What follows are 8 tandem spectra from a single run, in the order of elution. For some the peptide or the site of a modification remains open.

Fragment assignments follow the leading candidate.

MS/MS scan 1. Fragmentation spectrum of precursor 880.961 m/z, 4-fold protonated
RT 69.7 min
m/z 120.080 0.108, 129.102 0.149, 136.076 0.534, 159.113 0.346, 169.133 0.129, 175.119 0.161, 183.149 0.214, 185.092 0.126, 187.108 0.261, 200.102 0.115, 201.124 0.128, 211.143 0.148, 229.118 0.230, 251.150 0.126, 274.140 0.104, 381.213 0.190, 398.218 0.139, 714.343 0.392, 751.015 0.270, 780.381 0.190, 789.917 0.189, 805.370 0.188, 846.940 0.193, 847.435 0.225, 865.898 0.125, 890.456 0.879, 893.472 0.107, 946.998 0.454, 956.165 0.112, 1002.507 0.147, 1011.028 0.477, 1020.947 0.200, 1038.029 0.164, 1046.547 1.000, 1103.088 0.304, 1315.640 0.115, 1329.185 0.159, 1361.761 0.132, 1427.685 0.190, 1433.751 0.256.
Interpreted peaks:
175.119 y1
789.917 y13²⁺
846.940 y14²⁺
890.456 y15²⁺
946.998 y16²⁺
1011.028 y17²⁺
1046.547 y18²⁺
1103.088 y19²⁺
1433.751 y25²⁺
956.165 y25³⁺
187.108 b2
274.140 b3
1002.507 y17-NH3²⁺
1038.029 y18-NH3²⁺
159.113 a2
183.149 internal PL-CO
185.092 internal SP
200.102 internal AQ
201.124 internal LS
211.143 internal PL
251.150 internal LH
381.213 internal PSPV
136.076 immonium Y
847.435 y14²⁺ 13C
Top hit: SVSPSPVPLSSNYIAQISNGQQLMSQPQLHRR at M+1 (confidence 0.90)

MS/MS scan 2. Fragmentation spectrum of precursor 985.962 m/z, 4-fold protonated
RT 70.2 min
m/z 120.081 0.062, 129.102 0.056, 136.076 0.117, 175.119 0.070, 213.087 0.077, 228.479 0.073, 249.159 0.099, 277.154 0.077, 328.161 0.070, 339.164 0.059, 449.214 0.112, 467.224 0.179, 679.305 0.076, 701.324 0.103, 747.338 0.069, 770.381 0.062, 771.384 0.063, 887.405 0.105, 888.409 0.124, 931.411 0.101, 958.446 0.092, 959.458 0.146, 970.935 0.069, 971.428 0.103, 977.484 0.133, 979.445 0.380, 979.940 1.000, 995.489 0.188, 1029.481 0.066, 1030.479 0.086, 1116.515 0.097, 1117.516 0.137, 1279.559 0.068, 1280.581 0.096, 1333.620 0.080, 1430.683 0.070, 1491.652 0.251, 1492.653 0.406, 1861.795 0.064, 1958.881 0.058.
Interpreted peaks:
277.154 b2
1333.620 b11
1430.683 b12
129.102 y1-H2O
249.159 a2
120.081 immonium F
136.076 immonium Y
Top hit: LYLQSPHSYEDPYFDDRVHFPASTDYSTQYGLK at M+1 (confidence 0.40)

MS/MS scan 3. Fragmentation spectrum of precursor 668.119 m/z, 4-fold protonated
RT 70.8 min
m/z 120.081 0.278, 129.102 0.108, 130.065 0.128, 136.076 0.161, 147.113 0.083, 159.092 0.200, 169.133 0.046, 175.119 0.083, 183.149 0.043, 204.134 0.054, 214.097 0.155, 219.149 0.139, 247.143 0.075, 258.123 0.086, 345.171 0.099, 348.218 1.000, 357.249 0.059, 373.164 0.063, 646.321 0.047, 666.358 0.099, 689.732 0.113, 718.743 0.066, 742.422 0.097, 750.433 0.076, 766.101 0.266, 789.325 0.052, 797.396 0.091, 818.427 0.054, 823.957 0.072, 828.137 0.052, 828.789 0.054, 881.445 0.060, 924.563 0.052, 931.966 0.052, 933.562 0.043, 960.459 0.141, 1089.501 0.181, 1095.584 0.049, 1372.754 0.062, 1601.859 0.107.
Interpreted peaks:
175.119 y1
348.218 y6²⁺
689.732 y20³⁺
718.743 y21³⁺
742.422 y22³⁺
766.101 y23³⁺
373.164 b2
345.171 a2
258.123 internal WA
159.092 immonium W
Top hit: WWAASPAPARLPSSLLGPDPRPGLR at M+1 (confidence 0.90)

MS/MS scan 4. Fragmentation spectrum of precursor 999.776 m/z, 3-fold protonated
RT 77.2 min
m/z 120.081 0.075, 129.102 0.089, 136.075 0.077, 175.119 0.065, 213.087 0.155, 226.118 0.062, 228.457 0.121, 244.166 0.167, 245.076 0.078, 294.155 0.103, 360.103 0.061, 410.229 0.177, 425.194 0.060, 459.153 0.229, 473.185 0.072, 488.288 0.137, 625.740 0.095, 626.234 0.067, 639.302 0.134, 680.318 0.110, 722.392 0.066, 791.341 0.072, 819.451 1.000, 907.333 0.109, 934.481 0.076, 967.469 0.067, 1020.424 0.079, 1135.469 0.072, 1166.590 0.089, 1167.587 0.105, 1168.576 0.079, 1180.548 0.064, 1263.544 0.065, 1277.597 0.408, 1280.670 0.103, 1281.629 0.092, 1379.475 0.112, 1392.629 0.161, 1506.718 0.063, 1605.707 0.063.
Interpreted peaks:
244.166 y2
488.288 y4
722.392 y6
819.451 y7
410.229 y7²⁺
934.481 y8
1180.548 y10
1277.597 y11
639.302 y11²⁺
1392.629 y12
294.155 b3
425.194 b4
907.333 b8
1020.424 b9
1135.469 b10
625.740 b11²⁺
1605.707 b14
680.318 b7-H3PO4
129.102 a2
213.087 internal DP
245.076 internal DE
360.103 internal DDE
459.153 internal DPDM
473.185 internal ELDD
120.081 immonium F
Top hit: VGHMS[Phospho]SVELDDELLDPDMDPPHPFPK (confidence 0.55); VGHMSS[Phospho]VELDDELLDPDMDPPHPFPK (confidence 0.45)
The site of the modification is ambiguous.

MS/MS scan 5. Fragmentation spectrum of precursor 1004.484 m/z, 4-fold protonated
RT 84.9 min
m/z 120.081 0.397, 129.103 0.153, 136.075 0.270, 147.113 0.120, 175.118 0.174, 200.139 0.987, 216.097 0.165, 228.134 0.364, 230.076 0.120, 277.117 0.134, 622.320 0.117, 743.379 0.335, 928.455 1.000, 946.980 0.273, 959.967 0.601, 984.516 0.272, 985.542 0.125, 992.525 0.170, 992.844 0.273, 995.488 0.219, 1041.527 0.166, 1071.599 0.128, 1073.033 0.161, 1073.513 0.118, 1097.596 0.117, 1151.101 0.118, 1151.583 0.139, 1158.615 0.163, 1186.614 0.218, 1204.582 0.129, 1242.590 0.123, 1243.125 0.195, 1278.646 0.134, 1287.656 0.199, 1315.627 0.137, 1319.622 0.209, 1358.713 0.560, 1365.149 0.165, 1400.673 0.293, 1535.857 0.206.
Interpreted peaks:
147.113 y1
1315.627 y24²⁺
1365.149 y25²⁺
1400.673 y26²⁺
228.134 b2
129.103 y1-H2O
1242.590 y23-NH3²⁺
200.139 a2
120.081 immonium F
136.075 immonium Y
Top hit: NIFESFVDYVAVEQLDGDNKYDAGEHGLQEAEKGVK at M+1 (confidence 0.60)

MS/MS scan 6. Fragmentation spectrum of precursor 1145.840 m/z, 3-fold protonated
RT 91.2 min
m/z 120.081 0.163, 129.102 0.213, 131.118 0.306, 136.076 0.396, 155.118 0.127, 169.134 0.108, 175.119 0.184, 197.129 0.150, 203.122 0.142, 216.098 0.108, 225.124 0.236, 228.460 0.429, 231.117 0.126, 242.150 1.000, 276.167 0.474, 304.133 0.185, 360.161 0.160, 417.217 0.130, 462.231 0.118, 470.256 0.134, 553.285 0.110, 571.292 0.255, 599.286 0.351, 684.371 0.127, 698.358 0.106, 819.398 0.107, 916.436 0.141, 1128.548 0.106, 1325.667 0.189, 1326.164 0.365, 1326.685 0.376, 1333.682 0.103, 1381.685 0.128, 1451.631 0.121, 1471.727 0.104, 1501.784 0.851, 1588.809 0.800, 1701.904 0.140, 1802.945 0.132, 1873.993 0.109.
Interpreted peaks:
175.119 y1
276.167 y2
462.231 y4
599.286 y5
698.358 y6
916.436 y8
242.150 b2
225.124 b2-NH3
136.076 immonium Y
Top hit: LQIDPVMAETLQMSQDYYDM[Oxidation]ESMVHADTR at M+2 (confidence 0.40); LQIDPVM[Oxidation]AETLQMSQDYYDMESMVHADTR at M+2 (confidence 0.25); LQIDPVMAETLQM[Oxidation]SQDYYDMESMVHADTR at M+2 (confidence 0.20)
The site of the modification is ambiguous.

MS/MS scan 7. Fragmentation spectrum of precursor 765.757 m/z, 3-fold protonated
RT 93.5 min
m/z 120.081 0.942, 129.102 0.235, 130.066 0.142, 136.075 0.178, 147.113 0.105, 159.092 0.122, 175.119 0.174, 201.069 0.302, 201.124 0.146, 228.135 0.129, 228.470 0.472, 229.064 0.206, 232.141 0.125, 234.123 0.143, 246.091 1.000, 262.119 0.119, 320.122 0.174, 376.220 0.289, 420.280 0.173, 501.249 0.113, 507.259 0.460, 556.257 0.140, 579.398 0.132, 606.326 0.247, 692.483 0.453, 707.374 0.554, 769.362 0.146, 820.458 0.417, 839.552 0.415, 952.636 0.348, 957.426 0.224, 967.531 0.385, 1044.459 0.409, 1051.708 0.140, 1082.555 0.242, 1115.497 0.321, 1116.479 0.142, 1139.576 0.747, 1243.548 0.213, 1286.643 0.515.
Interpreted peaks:
175.119 y1
556.257 y4
769.362 y6
957.426 y8
1044.459 y9
1115.497 y10
1243.548 y11
579.398 b5
692.483 b6
839.552 b7
420.280 b7²⁺
952.636 b8
1051.708 b9
820.458 b15²⁺
228.135 internal VQ
246.091 internal MN
120.081 immonium F
136.075 immonium Y
Top hit: RLLPVIFLVQASGMNVYMSR at M+1 (confidence 0.99)

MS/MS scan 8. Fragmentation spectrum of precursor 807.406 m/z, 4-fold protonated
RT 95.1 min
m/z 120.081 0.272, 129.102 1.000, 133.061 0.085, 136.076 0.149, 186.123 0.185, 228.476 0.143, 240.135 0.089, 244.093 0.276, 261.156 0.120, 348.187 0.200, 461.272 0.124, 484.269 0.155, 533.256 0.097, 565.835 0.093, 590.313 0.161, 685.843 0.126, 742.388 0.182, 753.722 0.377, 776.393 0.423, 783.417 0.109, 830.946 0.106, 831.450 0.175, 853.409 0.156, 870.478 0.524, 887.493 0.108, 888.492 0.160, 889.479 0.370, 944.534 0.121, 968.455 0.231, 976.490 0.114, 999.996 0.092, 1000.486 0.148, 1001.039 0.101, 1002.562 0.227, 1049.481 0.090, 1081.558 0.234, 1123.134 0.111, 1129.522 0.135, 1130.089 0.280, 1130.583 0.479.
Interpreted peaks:
261.156 y3
348.187 y4
461.272 y5
590.313 y6
776.393 y7
889.479 y8
1002.562 y9
565.835 y10²⁺
976.490 y17²⁺
1081.558 y19²⁺
1130.089 y20²⁺
753.722 y20³⁺
968.455 b9
533.256 b10²⁺
853.409 b16²⁺
129.102 y1-H2O
186.123 y2-H2O
742.388 b8-H3PO4
870.478 b9-H3PO4
484.269 b10-H3PO4²⁺
999.996 b19-H3PO4²⁺
120.081 immonium F
1130.583 y20²⁺ 13C
Top hit: RLSS[Phospho]ASTGKPPLSVEDDFEKLIWEISGGK (confidence 0.25); RLS[Phospho]SASTGKPPLSVEDDFEKLIWEISGGK (confidence 0.25); RLSSAS[Phospho]TGKPPLSVEDDFEKLIWEISGGK (confidence 0.25); RLSSAST[Phospho]GKPPLSVEDDFEKLIWEISGGK (confidence 0.10)
The site of the modification is ambiguous.

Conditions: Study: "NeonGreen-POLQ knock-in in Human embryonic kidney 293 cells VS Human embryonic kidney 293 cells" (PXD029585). Biological source: Homo sapiens. Nuclear extracts (5 mg) immunoprecipitated with mNeonGreen-Trap magnetic agarose beads, on-bead trypsin/LysC digestion, C18 StageTip desalting; label-free nanoLC-MS/MS on Orbitrap Exploris 480. Sample details: strain: HEK-293T; material: nuclear extract; extract: mNeonGreen-Trap immunoprecipitation. Digestion was done with trypsin. Instrument: Orbitrap Exploris 480, HCD.